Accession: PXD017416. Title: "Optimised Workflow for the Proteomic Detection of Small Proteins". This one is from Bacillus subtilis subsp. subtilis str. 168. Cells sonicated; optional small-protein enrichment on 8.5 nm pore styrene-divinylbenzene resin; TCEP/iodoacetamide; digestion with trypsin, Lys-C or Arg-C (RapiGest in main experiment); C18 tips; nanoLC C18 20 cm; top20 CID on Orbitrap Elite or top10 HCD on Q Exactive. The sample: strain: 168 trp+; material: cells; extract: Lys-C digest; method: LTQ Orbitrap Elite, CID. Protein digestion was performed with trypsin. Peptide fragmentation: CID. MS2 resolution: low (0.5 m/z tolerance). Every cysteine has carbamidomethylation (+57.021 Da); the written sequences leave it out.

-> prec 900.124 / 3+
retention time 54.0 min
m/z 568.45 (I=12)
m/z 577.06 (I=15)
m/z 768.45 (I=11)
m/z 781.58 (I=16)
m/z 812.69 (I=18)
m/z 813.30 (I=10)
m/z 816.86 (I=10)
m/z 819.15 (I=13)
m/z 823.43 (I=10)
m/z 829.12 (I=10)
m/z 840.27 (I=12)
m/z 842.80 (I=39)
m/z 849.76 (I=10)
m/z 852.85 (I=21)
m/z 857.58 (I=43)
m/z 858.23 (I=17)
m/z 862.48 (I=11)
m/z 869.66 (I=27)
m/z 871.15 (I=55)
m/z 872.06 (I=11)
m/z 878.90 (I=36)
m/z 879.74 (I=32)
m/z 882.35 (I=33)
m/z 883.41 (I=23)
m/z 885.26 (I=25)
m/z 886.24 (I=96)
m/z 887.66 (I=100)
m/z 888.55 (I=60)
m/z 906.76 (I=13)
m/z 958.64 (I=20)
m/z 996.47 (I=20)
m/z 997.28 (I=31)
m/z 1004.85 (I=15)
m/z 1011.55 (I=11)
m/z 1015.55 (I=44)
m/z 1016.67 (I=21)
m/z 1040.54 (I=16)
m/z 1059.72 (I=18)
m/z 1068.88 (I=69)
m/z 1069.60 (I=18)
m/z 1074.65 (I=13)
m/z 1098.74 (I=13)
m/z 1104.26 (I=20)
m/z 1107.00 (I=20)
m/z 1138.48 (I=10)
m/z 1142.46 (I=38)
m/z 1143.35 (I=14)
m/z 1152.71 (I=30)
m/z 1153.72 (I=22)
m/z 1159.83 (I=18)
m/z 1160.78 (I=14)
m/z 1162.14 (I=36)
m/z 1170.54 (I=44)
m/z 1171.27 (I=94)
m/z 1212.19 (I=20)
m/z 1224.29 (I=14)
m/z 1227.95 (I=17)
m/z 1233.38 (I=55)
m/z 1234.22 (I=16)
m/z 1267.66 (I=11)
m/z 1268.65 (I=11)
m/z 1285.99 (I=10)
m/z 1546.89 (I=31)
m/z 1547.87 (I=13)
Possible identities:
1. (+43.01)-TTIGFGSPNRAGTSGVHGAPLGKEESK, probability 0.35
Ion assignments: 887.66 y8, 958.64 y9 +A, 1015.55 y10 +G, 1152.71 y11 +H, 577.06 y11^2, 813.30 y17^2, 996.47 y20^2 +PNR, 1068.88 y22^2 +GS, 1142.46 y23^2 +F, 1170.54 y24^2 +G, 1074.65 b10, 1546.89 b16, 842.80 b17^2 +H, 871.15 b18^2 +G, 906.76 b19^2 +A, 1011.55 b21^2 +PL, 1104.26 b23^2 +GK, 1233.38 b25^2 +EE, 869.66 y8-H2O, 1159.83 b24-H2O^2, 1224.29 b25-H2O^2, 888.55 y8 13C, 1016.67 y10 13C, 1153.72 y11 13C, 1547.87 b16 13C